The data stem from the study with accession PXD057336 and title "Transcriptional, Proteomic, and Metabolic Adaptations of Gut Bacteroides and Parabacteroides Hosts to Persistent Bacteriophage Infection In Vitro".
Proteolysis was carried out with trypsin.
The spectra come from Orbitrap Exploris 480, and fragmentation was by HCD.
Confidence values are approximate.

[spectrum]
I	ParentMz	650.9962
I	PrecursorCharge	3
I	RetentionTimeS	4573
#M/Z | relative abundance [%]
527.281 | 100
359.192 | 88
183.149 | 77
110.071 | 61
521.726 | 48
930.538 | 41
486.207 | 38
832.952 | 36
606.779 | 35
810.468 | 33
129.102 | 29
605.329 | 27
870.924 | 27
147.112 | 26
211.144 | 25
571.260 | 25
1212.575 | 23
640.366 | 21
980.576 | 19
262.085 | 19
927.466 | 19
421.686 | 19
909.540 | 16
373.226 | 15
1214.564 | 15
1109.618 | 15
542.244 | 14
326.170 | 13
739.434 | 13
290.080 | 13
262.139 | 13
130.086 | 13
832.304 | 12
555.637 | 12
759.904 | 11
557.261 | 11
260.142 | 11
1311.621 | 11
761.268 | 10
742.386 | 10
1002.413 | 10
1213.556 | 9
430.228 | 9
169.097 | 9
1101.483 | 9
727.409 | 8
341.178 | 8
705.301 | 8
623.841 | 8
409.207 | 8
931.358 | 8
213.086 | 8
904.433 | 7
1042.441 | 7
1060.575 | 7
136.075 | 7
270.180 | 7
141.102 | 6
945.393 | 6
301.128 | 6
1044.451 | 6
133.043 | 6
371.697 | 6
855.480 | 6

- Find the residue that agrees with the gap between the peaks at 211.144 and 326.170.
  Difference 115.026, in line with aspartate (D) (residue mass 115.027).

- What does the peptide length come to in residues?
  The peptide is 18 residues long.

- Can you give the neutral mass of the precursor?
  In daltons, 1949.967, from (m/z − 1.00728) × 3.

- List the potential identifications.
  PLDTDYHEAVAVIPAPDK, 99%

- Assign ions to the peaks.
  imm H at 110.071 | y1-H2O+ at 129.102 | y1-NH3+ at 130.086 | imm Y at 136.075 | int. PA-CO at 141.102 | y1+ at 147.112 | int. PA at 169.097 | a2+ at 183.149 | b2+ at 211.144 | int. PD at 213.086 | y2+ at 262.139 | int. VAV at 270.180 | int. YH at 301.128 | b3+ at 326.170 | y3-H2O+ at 341.178 | y3+ at 359.192 | b4-H2O+ at 409.207 | b7++ at 421.686 | y4+ at 430.228 | b8++ at 486.207 | b9++ at 521.726 | y5+ at 527.281 | b5+ at 542.244 | b10++ at 571.260 | b11++ at 606.779 | y12++ at 623.841 | y6+ at 640.366 | b6+ at 705.301 | y7+ at 739.434 | y8+ at 810.468 | y16++ at 870.924 | y9+ at 909.540 | y17++ at 927.466 | y10+ at 980.576 | b9+ at 1042.441 | y11+ at 1109.618 | b12+ at 1311.621

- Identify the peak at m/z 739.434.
  m/z 739.434 = y7+; the last 7 residues (VIPAPDK), charge 1+.

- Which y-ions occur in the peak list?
  y1, y2, y3, y4, y5, y6, y7, y8, y9, y10, y11, y12, y16 and y17.

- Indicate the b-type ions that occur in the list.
  b2, b3, b5, b6, b7, b8, b9, b10, b11 and b12.

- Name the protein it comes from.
  Protein GrpE (grpE, A0A415ANI8, Bacteroides intestinalis), residues 163 to 180.